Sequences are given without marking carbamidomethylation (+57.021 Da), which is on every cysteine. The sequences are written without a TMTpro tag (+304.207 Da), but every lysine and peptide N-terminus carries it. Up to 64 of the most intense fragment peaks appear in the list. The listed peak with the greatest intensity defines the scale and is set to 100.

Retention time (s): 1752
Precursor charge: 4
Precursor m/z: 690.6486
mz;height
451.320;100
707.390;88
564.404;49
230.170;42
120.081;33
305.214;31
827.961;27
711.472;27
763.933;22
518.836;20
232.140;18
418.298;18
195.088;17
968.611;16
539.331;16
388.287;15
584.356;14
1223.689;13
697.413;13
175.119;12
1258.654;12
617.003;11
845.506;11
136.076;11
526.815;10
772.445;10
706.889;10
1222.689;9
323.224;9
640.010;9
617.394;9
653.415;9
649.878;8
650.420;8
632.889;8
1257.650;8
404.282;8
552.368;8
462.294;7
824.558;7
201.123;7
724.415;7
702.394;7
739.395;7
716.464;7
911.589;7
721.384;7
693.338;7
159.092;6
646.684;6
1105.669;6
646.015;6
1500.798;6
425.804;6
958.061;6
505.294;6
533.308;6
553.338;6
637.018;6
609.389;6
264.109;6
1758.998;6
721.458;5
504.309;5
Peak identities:
y1: 451.320
y2: 564.404
y3: 711.472
y4: 824.558
y5: 911.589
y6: 968.611
y7: 1105.669
y7 2+: 553.338
b1: 418.298
b2 2+: 425.804
b4 2+: 518.836
b5 2+: 584.356
b6 2+: 649.878
b7 2+: 707.390
b8 2+: 763.933
b9 2+: 827.961
b11 3+: 617.003
b12 3+: 646.015
int. HG: 195.088
int. SL: 201.123
imm(F): 120.081
intact tag: 305.214
Candidate peptides:
1. LKGEMMDLQHGSLFLK, 99%
Mods: only the fixed ones | Intensity explained: 57% | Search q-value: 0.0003 | Protein's organism: Mus musculus | Measured neutral mass: 2758.565 Da | Residues the ladder does not order: G3-E4

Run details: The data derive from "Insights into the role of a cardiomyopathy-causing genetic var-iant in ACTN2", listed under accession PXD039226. Sample from Mus musculus. Experimental condition: strain: C57BL/6J; material: embryonic heart ventricle; time: embryonic day 15.5; multiplexed genotypes: wild type and homozygous Actn2 p.Met228Thr (6 each). The peptides result from digestion with trypsin. Source instrument: Q Exactive HF.